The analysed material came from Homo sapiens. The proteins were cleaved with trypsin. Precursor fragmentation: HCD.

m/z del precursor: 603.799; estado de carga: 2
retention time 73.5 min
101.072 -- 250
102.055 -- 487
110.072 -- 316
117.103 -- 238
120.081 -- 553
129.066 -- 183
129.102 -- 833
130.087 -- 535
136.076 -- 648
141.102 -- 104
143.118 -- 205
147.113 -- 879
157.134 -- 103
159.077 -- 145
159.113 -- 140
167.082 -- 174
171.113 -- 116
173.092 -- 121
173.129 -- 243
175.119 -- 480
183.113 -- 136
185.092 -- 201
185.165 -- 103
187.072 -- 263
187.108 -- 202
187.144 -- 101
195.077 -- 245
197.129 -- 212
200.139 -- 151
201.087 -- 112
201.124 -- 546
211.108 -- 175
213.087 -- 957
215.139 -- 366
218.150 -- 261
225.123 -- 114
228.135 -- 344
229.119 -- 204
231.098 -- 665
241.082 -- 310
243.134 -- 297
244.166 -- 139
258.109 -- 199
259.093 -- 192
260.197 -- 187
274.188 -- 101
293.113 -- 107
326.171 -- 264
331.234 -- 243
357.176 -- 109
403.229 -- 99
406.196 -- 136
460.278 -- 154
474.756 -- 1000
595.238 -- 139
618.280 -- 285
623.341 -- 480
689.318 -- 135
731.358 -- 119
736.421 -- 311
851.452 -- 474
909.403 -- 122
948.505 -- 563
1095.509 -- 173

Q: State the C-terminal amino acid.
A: Residue: lysine (K).

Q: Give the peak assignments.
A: y1 at 147.113, y2 at 218.150, y3 at 331.234, y4 at 460.278, y5 at 623.341, y6 at 736.421, y7 at 851.452, y8 at 948.505, y8^2+ at 474.756, b2 at 259.093, y1-18 at 129.102, y1-17 at 130.087, y2-18 at 200.139, y2-17 at 201.124, b2-18 at 241.082, a1 at 102.055, a2 at 231.098, PD-28 internal at 185.092, PD internal at 213.087, Q(+0.98)I-28 internal at 215.139, DI internal at 229.119, Q(+0.98)I internal at 243.134, YQ(+0.98) internal at 293.113, PDI internal at 326.171, IYQ(+0.98) internal at 406.196, PDIYQ(+0.98) internal at 618.280, PDIYQ(+0.98)I internal at 731.358, imm Y at 136.076

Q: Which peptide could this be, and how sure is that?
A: EEPDIYQ(+0.98)IAK
How sure: high, 99%